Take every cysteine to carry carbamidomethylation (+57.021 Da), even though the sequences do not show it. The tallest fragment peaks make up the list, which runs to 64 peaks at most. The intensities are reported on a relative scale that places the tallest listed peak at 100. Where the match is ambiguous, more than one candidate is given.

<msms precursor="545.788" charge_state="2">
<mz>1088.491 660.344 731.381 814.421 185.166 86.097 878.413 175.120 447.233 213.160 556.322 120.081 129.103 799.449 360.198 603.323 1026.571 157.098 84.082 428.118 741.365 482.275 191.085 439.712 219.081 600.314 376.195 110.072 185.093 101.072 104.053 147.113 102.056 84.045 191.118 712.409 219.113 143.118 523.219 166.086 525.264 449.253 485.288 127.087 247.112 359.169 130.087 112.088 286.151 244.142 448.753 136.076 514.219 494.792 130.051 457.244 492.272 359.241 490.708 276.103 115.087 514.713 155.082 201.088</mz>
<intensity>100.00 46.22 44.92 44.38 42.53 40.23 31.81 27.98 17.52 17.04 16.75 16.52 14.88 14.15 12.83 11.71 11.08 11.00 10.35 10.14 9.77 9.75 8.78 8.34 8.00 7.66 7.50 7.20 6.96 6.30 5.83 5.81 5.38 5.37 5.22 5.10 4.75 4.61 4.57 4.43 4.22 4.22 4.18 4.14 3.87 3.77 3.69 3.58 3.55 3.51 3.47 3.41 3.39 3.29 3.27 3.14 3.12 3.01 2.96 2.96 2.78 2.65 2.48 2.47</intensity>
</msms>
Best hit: LVM[Oxidation]AGGVSANR (high, 99%)
Modifications: oxidation on M3
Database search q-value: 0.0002
Measured neutral mass: 1089.561 Da
Residues the ladder does not order: L1-V2, G6-V7, A9-N10
Identified fragments:
y1	175.120
y4	447.233
y6	603.323
y7	660.344
y9	878.413
y9++	439.712
b2	213.160
b3	360.198
b8	731.381
y9-CH4SO	814.421
a2	185.166
int(GV-CO)	129.103
int(GV)	157.098
int(M[Oxidation]A-CO)	191.085
int(M[Oxidation]A)	219.081
int(VM[Oxidation])	247.112
int(M[Oxidation]AG)	276.103
immonium L/I	86.097
immonium M	104.053
immonium R-NH3	112.088

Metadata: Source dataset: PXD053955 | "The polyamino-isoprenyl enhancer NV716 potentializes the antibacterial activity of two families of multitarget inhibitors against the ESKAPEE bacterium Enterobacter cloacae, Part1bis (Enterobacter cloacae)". The origin of the sample is Enterobacter cloacae. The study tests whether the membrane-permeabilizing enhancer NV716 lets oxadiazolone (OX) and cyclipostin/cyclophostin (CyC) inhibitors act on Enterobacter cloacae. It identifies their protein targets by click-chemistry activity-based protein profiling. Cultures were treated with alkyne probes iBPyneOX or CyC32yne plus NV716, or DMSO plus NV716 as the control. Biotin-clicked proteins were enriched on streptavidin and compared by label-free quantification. Recorded for this sample: strain: ATCC 23355; material: cell lysate; extract: streptavidin enrichment of click-labelled proteins. Digestion: trypsin. Spectra were acquired on Q Exactive Plus. Where isotope peaks gave a fragment's charge, it was converted to its singly charged m/z.